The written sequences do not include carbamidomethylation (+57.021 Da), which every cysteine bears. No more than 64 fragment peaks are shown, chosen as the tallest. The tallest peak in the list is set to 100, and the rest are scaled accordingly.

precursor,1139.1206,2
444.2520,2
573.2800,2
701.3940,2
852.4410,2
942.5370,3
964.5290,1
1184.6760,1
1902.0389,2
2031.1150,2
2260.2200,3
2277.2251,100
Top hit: FVETNLFLEEIQIKEPAEK
Chance of being right: 0.90
Modifications: none
Molecular formula: C105H165N23O33
Monoisotopic mass: 2276.1940 Da
Precursor mass error: +14.3 ppm
Bond coverage: 7 of 18
Protein match: N-terminal kinase-like protein (Scyl1, Q9EQC5)
Location: 272-290
Stretches of unproven order: F1-V2, T4-L8, E10-I11, Q12-I13, K14-E15, P16-K19
Explained peaks: y4 at 444.2520, b5-H2O at 573.2800, y6 at 701.3940, y8 at 942.5370, b8 at 964.5290, y10 at 1184.6760, y16 at 1902.0389, y17 at 2031.1150, precursor at 2277.2251

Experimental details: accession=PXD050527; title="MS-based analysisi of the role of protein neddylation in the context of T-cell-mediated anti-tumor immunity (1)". The analysed material came from Mus musculus. Experimental condition: extract: SDS-PAGE lane, in-gel tryptic digest. Digested with trypsin. Which instrument? timsTOF Pro.